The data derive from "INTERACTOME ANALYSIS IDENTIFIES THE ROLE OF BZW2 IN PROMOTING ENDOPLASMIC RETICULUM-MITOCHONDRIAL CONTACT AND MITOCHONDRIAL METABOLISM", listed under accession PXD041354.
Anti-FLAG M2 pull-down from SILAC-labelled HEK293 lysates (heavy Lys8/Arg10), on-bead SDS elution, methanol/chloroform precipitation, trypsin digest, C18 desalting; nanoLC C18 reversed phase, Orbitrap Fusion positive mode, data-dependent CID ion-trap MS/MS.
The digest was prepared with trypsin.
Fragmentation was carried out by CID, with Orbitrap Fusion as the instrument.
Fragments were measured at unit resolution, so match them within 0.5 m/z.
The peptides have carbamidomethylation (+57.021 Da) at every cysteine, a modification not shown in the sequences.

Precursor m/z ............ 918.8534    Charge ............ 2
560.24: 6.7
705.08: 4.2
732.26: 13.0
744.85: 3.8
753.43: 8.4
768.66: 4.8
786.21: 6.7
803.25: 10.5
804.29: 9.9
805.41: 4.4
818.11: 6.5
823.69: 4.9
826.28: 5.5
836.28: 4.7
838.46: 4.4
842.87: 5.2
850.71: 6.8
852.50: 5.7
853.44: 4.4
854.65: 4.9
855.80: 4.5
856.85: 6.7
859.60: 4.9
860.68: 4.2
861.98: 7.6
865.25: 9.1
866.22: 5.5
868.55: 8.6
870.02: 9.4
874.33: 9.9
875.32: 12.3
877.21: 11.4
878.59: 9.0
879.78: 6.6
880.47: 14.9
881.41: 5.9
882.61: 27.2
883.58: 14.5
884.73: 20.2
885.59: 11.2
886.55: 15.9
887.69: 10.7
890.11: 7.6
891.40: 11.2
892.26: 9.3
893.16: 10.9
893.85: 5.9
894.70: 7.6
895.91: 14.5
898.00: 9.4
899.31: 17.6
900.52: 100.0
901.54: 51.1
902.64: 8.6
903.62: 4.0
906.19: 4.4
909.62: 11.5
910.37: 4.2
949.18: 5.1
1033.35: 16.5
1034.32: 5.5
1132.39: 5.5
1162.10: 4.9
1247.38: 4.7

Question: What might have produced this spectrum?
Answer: MAEGGSGDVDDAGDCSGAR(+10.01)
Reliability: confident, 99%
Alternatives: none

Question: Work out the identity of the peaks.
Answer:
1033.35,y10
732.26,y7
909.62,parent-H2O++
803.25,y8
753.43,y16++
560.24,y5
1132.39,y11
1247.38,y12
705.08,b8

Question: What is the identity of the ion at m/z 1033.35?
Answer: The ion y10 accounts for m/z 1033.35: the last 10 residues (DDAGDCSGAR), charge 1+.

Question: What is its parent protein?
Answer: Armadillo repeat-containing X-linked protein 3 (ARMCX3, Q9UH62), residues 38 to 56.

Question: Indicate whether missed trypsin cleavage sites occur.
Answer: None present.